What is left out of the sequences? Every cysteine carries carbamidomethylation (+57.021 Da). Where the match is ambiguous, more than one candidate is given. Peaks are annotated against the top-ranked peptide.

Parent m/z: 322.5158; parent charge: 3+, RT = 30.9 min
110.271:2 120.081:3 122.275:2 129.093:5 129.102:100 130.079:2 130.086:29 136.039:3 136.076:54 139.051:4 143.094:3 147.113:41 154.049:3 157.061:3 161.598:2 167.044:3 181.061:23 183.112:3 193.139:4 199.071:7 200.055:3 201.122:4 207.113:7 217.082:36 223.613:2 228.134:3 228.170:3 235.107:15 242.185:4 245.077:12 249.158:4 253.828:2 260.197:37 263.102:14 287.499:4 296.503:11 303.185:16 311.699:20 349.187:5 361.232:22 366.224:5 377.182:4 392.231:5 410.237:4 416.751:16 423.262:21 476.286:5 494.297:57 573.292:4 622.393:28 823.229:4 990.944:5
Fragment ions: 147.113 y1 +K; 260.197 y2 +L; 423.262 y3 +Y; 494.297 y4 +A; 622.393 y5 +K; 311.699 y5(2+); 361.232 y6(2+) +V; 245.077 b2 +DE; 129.102 y1-18; 130.086 y1-17; 242.185 y2-18; 476.286 y4-18; 303.185 y5-17(2+); 416.751 y7-18(2+); 217.082 a2; 207.113 internal-AY-28; 228.170 internal-VK; 235.107 internal-AY; 136.076 Imm-Y
Match: DEVKAYLK (99%)
PTMs: none
Formula: C44H72N10O14
Monoisotopic mass: 964.5229 Da
Mass error: +2.7 ppm
Explained intensity: 77%
Cleavages seen: 6 of 7
Organism: Homo sapiens

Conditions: The sample under study is from Homo sapiens. Cleaved with trypsin. Fragmentation = HCD.